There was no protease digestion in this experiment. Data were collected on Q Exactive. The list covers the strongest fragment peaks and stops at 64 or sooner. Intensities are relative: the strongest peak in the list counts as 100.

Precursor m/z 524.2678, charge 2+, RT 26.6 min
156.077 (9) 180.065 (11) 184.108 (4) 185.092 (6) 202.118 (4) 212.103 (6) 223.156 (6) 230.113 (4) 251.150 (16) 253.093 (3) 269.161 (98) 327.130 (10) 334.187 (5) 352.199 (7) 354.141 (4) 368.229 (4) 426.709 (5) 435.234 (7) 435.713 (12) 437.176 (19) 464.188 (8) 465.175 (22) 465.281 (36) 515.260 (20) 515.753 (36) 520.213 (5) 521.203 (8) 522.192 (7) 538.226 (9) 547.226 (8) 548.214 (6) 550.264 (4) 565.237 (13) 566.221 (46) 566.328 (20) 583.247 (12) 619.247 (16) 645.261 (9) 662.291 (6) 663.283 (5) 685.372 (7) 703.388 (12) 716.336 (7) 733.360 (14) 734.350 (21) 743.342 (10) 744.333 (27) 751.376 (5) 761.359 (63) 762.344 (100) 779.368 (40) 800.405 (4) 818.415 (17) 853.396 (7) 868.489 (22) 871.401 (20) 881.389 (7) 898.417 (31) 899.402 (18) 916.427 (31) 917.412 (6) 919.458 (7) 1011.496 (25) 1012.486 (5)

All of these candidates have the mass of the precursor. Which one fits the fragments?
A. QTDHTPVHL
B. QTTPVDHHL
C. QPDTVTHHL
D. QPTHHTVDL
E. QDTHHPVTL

It's A: QTDHTPVHL.

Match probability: 0.99
Ions assigned: [(202.118, "a2+"), (212.103, "b2-H2O+"), (230.113, "b2+"), (251.150, "y2-H2O+"), (253.093, "internal DH"), (269.161, "y2+"), (327.130, "b3-H2O+"), (334.187, "internal PVH"), (352.199, "y6++"), (354.141, "internal TDH"), (368.229, "y3+"), (435.234, "internal HTPV"), (464.188, "b4-H2O+"), (465.175, "b4-NH3+"), (465.281, "y4+"), (515.260, "prec-H2O++"), (515.753, "prec-NH3++"), (565.237, "b5-H2O+"), (566.221, "b5-NH3+"), (566.328, "y5+"), (583.247, "b5+"), (662.291, "b6-H2O+"), (685.372, "y6-H2O+"), (703.388, "y6+"), (751.376, "a7+"), (761.359, "b7-H2O+"), (762.344, "b7-NH3+"), (779.368, "b7+"), (800.405, "y7-H2O+"), (818.415, "y7+"), (898.417, "b8-H2O+"), (899.402, "b8-NH3+"), (916.427, "b8+"), (919.458, "y8+")]